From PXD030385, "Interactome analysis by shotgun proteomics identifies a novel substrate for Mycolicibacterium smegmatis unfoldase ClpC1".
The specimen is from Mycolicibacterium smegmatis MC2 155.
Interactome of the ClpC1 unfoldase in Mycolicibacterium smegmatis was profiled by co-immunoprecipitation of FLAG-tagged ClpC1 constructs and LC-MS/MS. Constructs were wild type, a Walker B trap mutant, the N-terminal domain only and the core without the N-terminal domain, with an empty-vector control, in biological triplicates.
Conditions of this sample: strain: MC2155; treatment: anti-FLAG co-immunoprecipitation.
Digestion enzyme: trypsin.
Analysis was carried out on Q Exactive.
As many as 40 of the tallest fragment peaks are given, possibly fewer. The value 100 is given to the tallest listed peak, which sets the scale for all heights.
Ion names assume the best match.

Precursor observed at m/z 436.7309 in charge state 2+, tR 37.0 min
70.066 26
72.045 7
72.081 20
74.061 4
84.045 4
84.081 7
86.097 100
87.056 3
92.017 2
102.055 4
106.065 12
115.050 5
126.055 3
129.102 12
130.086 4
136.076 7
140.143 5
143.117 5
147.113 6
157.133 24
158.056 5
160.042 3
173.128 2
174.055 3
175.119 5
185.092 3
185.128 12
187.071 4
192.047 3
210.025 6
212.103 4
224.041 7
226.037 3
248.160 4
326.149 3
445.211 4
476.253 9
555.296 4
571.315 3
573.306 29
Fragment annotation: 147.113 [y1 +K] | 248.160 [y2 +T] | 476.253 [y4 +PM] | 573.306 [y5 +P] | 185.128 [b2 +LA] | 129.102 [y1-H2O] | 130.086 [y1-NH3] | 555.296 [y5-H2O] | 157.133 [a2] | 187.071 [int AD] | 70.066 [P immonium] | 74.061 [T immonium] | 84.081 [K-NH3 immonium] | 86.097 [L/I immonium]
Best hit: LADPPMTK - 0.95
Theoretical neutral mass: 871.4473 Da | Precursor mass error: -0.1 ppm | Matched intensity: 65% | Source protein: Probable cell division protein WhiA (whiA, A0QWV9) | Precursor neutral mass: 871.447 Da